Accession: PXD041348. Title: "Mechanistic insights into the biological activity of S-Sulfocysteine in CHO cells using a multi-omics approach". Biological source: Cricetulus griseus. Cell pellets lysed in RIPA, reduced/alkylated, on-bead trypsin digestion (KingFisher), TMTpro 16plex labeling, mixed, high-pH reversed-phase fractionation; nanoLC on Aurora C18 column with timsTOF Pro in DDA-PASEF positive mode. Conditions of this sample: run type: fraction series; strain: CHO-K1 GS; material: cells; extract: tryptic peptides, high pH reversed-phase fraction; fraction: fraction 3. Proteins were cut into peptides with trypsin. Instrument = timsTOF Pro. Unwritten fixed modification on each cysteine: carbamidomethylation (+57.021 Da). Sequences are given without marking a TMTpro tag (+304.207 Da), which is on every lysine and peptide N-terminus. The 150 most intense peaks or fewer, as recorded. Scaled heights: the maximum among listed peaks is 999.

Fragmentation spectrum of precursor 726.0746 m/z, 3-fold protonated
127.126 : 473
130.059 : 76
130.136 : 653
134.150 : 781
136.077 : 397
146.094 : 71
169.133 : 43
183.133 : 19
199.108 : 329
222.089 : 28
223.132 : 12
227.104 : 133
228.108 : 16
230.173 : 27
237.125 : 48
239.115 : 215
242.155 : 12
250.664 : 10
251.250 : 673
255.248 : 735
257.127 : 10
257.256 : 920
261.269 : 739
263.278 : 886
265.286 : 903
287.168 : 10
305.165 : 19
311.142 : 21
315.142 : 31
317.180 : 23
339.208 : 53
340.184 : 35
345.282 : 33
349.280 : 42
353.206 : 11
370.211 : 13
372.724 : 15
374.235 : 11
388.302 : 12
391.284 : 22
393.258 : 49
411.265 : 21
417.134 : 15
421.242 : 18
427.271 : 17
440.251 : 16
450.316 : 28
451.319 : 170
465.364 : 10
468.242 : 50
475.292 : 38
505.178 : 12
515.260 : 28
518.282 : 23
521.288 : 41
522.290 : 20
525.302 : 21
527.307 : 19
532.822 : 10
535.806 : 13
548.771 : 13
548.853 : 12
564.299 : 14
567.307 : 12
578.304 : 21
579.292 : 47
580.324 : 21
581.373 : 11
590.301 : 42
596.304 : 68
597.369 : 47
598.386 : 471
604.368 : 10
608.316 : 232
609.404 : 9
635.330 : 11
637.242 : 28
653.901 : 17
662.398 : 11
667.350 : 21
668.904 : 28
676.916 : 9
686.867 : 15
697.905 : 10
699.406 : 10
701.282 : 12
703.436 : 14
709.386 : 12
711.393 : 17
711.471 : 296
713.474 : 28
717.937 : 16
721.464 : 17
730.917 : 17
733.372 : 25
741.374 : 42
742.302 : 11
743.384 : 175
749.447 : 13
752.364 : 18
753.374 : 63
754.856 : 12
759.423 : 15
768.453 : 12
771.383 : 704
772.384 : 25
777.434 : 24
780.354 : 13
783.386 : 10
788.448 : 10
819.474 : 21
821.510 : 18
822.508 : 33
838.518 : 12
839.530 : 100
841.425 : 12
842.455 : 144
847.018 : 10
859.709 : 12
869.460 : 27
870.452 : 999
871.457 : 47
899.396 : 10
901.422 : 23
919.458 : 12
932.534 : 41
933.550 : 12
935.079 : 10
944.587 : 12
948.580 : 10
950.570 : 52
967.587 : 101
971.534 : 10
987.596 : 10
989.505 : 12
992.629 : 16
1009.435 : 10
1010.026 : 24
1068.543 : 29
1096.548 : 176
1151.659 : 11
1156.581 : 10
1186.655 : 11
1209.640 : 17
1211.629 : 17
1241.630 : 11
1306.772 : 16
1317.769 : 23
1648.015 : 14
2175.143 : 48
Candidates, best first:
1) SESYVPEIQQLFK | 99%
Monoisotopic mass: 2175.2073 Da; Error: -2.4 ppm; Matched intensity: 45%; Bonds covered: 10 of 12; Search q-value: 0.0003; Protein's organism: Cricetulus griseus; Neutral mass: 2175.202 Da; Residues whose order the peaks leave open: S1-E2, P6-E7
What each peak is: 870.452: b5; 134.150: tag reporter; 771.383: b4; 130.136: tag reporter; 127.126: tag reporter; 598.386: y2; 136.077: Y immonium; 711.471: y3; 608.316: b3; 1096.548: b7; 743.384: a4; 451.319: y1; 842.455: a5; 967.587: y5; 839.530: y4; 596.304: int(PEIQQ); 753.374: b4-H2O; 950.570: y5-NH3; 468.242: int(PEIQ); 871.457: b5 M+1; 521.288: b2; 340.184: int(PEI); 822.508: y4-NH3; 772.384: b4 M+1; 580.324: a3; 522.290: b2 M+1; 1209.640: b8; 1306.772: y8; 370.211: int(IQQ); 709.386: int(PEIQQL)